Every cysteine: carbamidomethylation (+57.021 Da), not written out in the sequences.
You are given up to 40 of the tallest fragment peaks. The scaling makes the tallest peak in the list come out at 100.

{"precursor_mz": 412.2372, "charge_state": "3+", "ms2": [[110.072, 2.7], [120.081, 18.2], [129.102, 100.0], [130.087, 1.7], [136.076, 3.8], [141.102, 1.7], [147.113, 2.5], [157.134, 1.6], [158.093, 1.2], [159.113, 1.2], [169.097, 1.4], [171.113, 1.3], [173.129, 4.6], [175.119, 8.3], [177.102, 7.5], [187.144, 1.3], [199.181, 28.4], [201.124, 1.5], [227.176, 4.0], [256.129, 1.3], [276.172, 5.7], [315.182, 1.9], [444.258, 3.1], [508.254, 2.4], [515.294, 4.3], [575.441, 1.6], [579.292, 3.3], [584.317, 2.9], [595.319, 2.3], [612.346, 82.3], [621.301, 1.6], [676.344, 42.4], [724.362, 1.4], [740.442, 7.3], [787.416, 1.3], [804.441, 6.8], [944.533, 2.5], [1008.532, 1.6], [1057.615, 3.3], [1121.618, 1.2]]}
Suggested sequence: LLGFKPASVM[Oxidation]R
Confidence: very high, 99%
Molecular formula: C56H95N15O14S
Calculated monoisotopic mass: 1233.6904 Da
Error: -0.5 ppm
Bond coverage: 7 of 10
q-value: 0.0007
Residues whose order the peaks leave open: G3-F4, S8-M10
Peaks accounted for:
175.119: y(1)
508.254: y(4)
579.292: y(5)
676.344: y(6)
804.441: y(7)
1008.532: y(9)
1121.618: y(10)
227.176: b(2)
158.093: y(1)-NH3
444.258: y(4)-CH4SO
515.294: y(5)-CH4SO
612.346: y(6)-CH4SO
740.442: y(7)-CH4SO
787.416: y(7)-NH3
944.533: y(9)-CH4SO
1057.615: y(10)-CH4SO
199.181: a(2)
256.129: int. PAS
120.081: Imm-F

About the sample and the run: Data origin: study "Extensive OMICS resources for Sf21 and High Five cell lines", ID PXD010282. Species listed for the study: Spodoptera frugiperda and Trichoplusia ni. Enzyme used for proteolysis: trypsin. Processing: isotope clusters collapsed and converted to charge 1; other peaks left as measured.